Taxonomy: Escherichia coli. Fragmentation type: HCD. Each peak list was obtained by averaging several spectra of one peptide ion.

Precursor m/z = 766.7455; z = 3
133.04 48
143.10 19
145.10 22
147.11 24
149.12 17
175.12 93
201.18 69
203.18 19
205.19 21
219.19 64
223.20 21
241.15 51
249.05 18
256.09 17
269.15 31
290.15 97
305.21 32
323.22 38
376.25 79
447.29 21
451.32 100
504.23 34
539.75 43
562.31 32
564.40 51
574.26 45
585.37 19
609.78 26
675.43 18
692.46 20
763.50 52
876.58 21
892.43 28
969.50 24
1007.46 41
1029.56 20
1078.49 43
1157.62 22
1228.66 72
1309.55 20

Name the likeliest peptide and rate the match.
[iTRAQ8plex]-AADSGDADAC[Carbamidomethyl]ALLAQIK[iTRAQ8plex] (confidence 0.99)

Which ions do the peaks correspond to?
{"451.32": "y1", "376.25": "b1", "763.50": "y4", "564.40": "y2", "133.04": "C(cam) immonium", "1078.49": "b9", "1007.46": "b8", "562.31": "b3", "305.21": "cleaved tag", "892.43": "b7", "447.29": "b2", "876.58": "y5", "1309.55": "b11", "692.46": "y3", "675.43": "y3-NH3"}